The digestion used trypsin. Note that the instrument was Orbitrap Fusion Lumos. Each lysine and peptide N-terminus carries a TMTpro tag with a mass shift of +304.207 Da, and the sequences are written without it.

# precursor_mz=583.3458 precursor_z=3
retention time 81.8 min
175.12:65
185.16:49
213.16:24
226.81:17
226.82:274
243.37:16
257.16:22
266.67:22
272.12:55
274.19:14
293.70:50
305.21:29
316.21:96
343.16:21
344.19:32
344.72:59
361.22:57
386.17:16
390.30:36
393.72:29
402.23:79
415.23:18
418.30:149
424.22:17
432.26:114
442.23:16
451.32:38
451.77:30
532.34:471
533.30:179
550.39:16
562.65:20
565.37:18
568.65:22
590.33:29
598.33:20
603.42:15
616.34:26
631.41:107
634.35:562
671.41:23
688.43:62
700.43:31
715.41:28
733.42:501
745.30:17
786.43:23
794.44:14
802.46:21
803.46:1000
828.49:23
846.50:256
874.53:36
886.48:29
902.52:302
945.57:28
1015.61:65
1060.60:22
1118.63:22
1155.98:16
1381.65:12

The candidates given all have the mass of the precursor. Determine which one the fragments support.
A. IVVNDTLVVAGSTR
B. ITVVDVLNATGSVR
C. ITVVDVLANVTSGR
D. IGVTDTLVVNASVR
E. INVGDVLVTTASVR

E, peptide INVGDVLVTTASVR. Matched b and y ions: 4 for A, 5 for B, 2 for C, 5 for D and 17 for E.

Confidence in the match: 99%
Interpreted peaks: b5+ = 803.46, y6+ = 634.35, y7+ = 733.42, b2+ = 532.34, b6+ = 902.52, y8+ = 846.50, y5+ = 533.30, b1+ = 418.30, y4+ = 432.26, b3+ = 631.41, y1+ = 175.12, b7+ = 1015.61, b4+ = 688.43, y3+ = 361.22, internal-VGD = 272.12, internal-VL-CO = 185.16, a6+ = 874.53, a1+ = 390.30, y3-NH3+ = 344.19, whole tag = 305.21, y7-H2O+ = 715.41, y9+ = 945.57, y6-H2O+ = 616.34, internal-VL = 213.16, y8-H2O+ = 828.49, b4-NH3+ = 671.41, b5-NH3+ = 786.43, y2-NH3+ = 257.16, y10+ = 1060.60, y4-NH3+ = 415.23, internal-NVGD = 386.17, a3+ = 603.42, y2+ = 274.19